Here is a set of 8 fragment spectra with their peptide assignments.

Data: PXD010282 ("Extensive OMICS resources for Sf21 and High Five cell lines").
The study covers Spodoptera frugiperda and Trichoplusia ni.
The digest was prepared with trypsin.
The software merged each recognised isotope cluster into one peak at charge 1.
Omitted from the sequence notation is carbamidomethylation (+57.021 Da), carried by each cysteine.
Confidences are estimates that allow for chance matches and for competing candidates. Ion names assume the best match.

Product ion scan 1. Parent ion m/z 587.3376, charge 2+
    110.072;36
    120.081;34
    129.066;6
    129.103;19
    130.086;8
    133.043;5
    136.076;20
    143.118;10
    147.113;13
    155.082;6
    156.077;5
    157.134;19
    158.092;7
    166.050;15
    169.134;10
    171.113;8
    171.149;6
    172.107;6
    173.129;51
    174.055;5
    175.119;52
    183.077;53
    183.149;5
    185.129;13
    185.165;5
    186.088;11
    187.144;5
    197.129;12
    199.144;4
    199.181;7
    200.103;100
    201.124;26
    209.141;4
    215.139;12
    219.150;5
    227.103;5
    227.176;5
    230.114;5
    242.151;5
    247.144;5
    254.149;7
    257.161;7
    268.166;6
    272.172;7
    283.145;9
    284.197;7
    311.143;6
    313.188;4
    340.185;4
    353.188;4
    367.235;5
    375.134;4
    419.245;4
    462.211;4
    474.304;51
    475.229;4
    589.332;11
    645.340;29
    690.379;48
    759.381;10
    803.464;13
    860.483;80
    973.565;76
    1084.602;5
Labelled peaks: y1 +R = 175.12, y4 +SLV = 474.30, y5 +D = 589.33, y6 +T = 690.38, y7 +I = 803.46, y8 +G = 860.48, y9 +L = 973.57, b2 +AQ = 200.10, b3 +L = 313.19, y1-NH3 = 158.09, y2-NH3 = 257.16, y10-NH3 = 1084.60, b2-NH3 = 183.08, a2 = 172.11, LG-CO internal = 143.12, LG internal = 171.11, SL-CO internal = 173.13, IT-CO internal = 187.14, IT-H2O internal = 197.13, SL internal = 201.12, IT internal = 215.14, QL internal = 242.15, LGI internal = 284.20
ID: AQLGITDSLVR isolated at M+1
P(correct): 99%
Molecular formula: C50H89N15O17
Calculated mass: 1171.6561 Da
Bonds covered: 7 of 10

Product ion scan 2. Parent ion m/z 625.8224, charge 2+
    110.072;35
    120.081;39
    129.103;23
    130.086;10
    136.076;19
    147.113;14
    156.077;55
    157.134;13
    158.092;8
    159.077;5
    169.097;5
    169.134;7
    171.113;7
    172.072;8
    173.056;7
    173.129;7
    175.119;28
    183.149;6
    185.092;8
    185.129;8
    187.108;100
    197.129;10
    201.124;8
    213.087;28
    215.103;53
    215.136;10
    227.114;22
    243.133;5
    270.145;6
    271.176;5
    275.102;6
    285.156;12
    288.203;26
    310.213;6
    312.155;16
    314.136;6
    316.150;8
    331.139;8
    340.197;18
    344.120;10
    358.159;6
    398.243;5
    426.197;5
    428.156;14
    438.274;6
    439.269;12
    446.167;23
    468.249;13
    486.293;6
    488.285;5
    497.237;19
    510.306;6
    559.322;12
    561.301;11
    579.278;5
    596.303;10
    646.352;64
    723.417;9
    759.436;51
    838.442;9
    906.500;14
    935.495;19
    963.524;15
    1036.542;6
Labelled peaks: y1 +H = 156.08, y2 +A = 227.11, y3 +L = 340.20, y4 +V = 439.27, y5 +A = 510.31, y7 +VN = 723.42, y8 +D = 838.44, y9 +P = 935.50, y9++ = 468.25, y10 +T = 1036.54, b2 +DV = 215.10, b3 +T = 316.15, a2 = 187.11, VNA internal = 285.16, PDV internal = 312.16, TPD internal = 314.14, NAVL internal = 398.24, PDVN internal = 426.20, PDVNA internal = 497.24, PDVNAV internal = 596.30, immonium H = 110.07
ID: DVTPDVNAVLAH
P(correct): 99%
Molecular formula: C54H87N15O19
Calculated mass: 1249.6303 Da
Bonds covered: 9 of 11

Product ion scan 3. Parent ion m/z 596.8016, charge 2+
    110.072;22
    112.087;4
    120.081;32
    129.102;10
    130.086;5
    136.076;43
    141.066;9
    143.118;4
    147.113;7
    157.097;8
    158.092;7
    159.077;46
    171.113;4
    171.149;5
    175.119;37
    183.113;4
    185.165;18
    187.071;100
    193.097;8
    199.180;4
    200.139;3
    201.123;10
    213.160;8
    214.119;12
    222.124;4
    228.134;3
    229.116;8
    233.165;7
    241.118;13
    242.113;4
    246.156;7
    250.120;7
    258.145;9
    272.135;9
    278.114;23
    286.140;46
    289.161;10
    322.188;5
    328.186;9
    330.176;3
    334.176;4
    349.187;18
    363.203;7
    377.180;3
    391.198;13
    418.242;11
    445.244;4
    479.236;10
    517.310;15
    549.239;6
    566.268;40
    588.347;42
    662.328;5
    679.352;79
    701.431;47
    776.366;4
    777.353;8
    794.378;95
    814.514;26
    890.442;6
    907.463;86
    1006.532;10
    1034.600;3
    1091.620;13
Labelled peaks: y1 +R = 175.12, y2 +N = 289.16, y3 +W(kyn) = 479.24, y4 +S = 566.27, y5 +L = 679.35, y6 +D = 794.38, y7 +L = 907.46, y8 +V = 1006.53, b2 +DA = 187.07, b3 +V = 286.14, y1-NH3 = 158.09, y2-NH3 = 272.14, y4-NH3 = 549.24, y5-NH3 = 662.33, y6-H2O = 776.37, y6-NH3 = 777.35, y7-NH3 = 890.44, a2 = 159.08, a3 = 258.15, AV-CO internal = 143.12, AV internal = 171.11, LS-H2O internal = 183.11, VL-CO internal = 185.17, LS internal = 201.12, VL internal = 213.16, SW(kyn)-CO internal = 250.12, SW(kyn) internal = 278.11, VLD internal = 328.19, LSW(kyn) internal = 391.20, immonium R-NH3 = 112.09
ID: DAVLDLSW(kyn)NR
P(correct): 90%
Molecular formula: C51H81N15O18
Calculated mass: 1191.5884 Da
Bonds covered: 8 of 9

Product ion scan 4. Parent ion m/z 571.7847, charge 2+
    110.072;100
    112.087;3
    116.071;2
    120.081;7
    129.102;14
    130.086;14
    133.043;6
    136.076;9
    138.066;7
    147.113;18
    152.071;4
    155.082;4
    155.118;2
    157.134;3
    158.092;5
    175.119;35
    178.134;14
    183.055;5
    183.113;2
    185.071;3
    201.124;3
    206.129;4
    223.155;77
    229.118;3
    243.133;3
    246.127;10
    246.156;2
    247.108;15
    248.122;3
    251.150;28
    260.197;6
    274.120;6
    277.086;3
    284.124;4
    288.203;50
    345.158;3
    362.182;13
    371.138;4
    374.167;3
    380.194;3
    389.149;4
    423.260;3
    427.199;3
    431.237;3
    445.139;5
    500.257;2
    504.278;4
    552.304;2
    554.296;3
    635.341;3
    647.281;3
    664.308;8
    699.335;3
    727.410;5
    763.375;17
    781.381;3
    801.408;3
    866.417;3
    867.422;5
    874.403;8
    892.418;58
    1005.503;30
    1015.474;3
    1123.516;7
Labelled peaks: y1 +R = 175.12, y4 +LSE = 504.28, y5 +C = 664.31, y6 +V = 763.38, y7 +E = 892.42, y8 +I = 1005.50, b2 +HI = 251.15, b3 +E = 380.19, y1-NH3 = 158.09, y3-NH3 = 374.17, y5-NH3 = 647.28, y7-H2O = 874.40, b3-H2O = 362.18, a2 = 223.16, LS-H2O internal = 183.11, LS internal = 201.12, EV internal = 229.12, IE internal = 243.13, CL-CO internal = 246.13, CL internal = 274.12, EVC-H2O internal = 371.14, EVC internal = 389.15, immonium H = 110.07, immonium R-NH3 = 112.09, immonium C(cam) = 133.04
ID: HIEVCLSER
P(correct): 99%
Molecular formula: C47H79N15O16S
Calculated mass: 1141.5550 Da
Bonds covered: 6 of 8

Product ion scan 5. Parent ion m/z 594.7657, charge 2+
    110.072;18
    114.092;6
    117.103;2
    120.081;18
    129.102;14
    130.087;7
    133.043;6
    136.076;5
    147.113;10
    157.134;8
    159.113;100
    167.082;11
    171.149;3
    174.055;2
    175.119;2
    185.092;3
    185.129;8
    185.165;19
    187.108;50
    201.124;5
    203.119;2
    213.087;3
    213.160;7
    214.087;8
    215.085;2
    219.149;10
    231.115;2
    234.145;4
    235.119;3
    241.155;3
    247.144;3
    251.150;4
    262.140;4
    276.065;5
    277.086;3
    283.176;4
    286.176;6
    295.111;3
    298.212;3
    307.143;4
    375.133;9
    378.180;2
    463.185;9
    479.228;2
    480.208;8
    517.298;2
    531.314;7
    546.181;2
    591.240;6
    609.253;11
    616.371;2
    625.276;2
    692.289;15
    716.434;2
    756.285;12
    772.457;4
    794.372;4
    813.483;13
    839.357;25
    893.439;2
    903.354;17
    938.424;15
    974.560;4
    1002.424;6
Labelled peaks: y1 +K = 147.11, y2 +D = 262.14, y3 +W(diox) = 480.21, y4 +E = 609.25, y5 +M(ox) = 756.29, y6 +F = 903.35, y7 +V = 1002.42, b2 +SV = 187.11, b3 +V = 286.18, y1-H2O = 129.10, y1-NH3 = 130.09, y3-NH3 = 463.19, y4-H2O = 591.24, y5-CH4SO = 692.29, y6-CH4SO = 839.36, y7-CH4SO = 938.42, a2 = 159.11, VF-CO internal = 219.15, VF internal = 247.14, M(ox)E internal = 277.09, FM(ox) internal = 295.11, immonium F = 120.08
ID: SVVFM(ox)EW(diox)DK
P(correct): 90%
Molecular formula: C53H77N11O18S
Calculated mass: 1187.5169 Da
Bonds covered: 7 of 8

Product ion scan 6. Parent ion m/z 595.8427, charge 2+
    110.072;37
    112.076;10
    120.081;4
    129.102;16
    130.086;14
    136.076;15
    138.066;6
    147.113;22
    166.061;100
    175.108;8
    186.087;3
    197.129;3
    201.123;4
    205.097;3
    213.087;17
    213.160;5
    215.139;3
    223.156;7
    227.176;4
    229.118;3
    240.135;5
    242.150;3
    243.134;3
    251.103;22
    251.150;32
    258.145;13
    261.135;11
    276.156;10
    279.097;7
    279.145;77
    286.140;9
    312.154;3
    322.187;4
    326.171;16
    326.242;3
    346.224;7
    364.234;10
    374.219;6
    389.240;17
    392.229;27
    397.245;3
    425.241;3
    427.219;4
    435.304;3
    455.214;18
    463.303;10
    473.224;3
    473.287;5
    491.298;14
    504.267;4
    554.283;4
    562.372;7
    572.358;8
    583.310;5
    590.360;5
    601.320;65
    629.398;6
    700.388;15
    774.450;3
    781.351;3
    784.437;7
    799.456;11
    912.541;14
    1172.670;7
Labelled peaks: y1 +K = 147.11, y2 +E = 276.16, y3 +L = 389.24, y4 +D = 504.27, y5 +P = 601.32, y6 +V = 700.39, y7 +V = 799.46, y8 +L = 912.54, b1 +(fo)-H = 166.06, b2 +L = 279.15, b3 +L = 392.23, b4 +V = 491.30, y1-H2O = 129.10, y1-NH3 = 130.09, y2-H2O = 258.15, y5-H2O = 583.31, b2-H2O = 261.14, b3-H2O = 374.22, b4-H2O = 473.29, b5-H2O = 572.36, b7-H2O = 784.44, a1 = 138.07, a2 = 251.15, a3 = 364.23, a4 = 463.30, VP internal = 197.13, DL-CO internal = 201.12, PD internal = 213.09, LV internal = 213.16, LE-CO internal = 215.14, LL internal = 227.18, DL internal = 229.12, LE internal = 243.13, VPD internal = 312.15, PDL internal = 326.17, LLV internal = 326.24, VPDL internal = 425.24, PDLE internal = 455.21, immonium H = 110.07
ID: (fo)-HLLVVPDLEK
P(correct): 85%
Molecular formula: C55H91N13O16
Calculated mass: 1189.6707 Da
Bonds covered: 9 of 9

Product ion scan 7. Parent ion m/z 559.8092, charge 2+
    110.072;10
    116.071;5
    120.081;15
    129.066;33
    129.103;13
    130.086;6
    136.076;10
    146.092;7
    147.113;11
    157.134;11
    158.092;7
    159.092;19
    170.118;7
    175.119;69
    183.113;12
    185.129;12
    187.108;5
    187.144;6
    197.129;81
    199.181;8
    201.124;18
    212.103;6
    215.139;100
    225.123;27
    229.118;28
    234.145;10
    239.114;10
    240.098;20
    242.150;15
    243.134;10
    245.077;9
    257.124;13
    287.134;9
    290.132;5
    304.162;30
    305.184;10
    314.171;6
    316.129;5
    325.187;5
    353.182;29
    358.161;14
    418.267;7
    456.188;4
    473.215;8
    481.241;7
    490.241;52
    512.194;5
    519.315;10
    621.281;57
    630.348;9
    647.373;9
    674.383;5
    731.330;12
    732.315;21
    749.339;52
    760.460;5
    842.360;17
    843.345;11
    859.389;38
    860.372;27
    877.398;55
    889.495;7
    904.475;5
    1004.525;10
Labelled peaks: y1 +K = 147.11, y2 +S = 234.15, y3 +A = 305.18, y4 +L = 418.27, y5 +T = 519.32, y6 +Q = 647.37, y7 +I = 760.46, y8 +E = 889.50, y9 +D = 1004.53, b2 +LD = 229.12, b3 +E = 358.16, y1-H2O = 129.10, y1-NH3 = 130.09, y6-NH3 = 630.35, a2 = 201.12
ID: LDEIQTLASK isolated at M+1
P(correct): 90%
Molecular formula: C48H84N12O18
Calculated mass: 1116.6027 Da
Bonds covered: 9 of 9
Source protein: GTPase-GDP dissociation stimulator vimar (LOC118282475, A0A2H1VCX0)
Position in protein: 147-156

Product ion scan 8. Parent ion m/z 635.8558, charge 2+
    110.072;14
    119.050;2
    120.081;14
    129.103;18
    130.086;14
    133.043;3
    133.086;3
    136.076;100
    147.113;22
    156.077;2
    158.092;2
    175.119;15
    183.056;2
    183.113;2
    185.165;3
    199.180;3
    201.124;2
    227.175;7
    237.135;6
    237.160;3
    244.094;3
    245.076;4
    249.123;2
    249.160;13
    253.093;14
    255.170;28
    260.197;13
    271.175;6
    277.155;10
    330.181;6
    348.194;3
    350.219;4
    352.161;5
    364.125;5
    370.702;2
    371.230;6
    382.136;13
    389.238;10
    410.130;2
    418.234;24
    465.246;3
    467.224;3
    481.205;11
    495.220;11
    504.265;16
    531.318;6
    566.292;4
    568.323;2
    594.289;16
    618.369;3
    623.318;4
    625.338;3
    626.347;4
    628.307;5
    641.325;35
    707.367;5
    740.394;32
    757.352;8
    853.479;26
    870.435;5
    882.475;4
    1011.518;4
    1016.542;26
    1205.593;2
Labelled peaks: y1 +K = 147.11, y2 +L = 260.20, y3 +E = 389.24, y4 +D = 504.27, y5 +H = 641.33, y6 +V = 740.39, y6++ = 370.70, y7 +L = 853.48, y8 +Y = 1016.54, b2 +(fo)-II = 255.17, b3 +Y = 418.23, b4 +L = 531.32, b7 +VHD = 882.48, b8 +E = 1011.52, y1-H2O = 129.10, y1-NH3 = 130.09, y3-H2O = 371.23, y5-H2O = 623.32, b2-H2O = 237.16, a2 = 227.18, VH internal = 237.14, DE internal = 245.08, IY-CO internal = 249.16, HD internal = 253.09, IY internal = 277.16, LVH internal = 350.22, VHD internal = 352.16, HDE-H2O internal = 364.13, HDE internal = 382.14, LVHD internal = 465.25, VHDE internal = 481.21, HDEL internal = 495.22, immonium H = 110.07, immonium Y = 136.08
ID: (fo)-IIYLVHDELK
P(correct): 90%
Molecular formula: C60H95N13O17
Calculated mass: 1269.6969 Da
Bonds covered: 8 of 9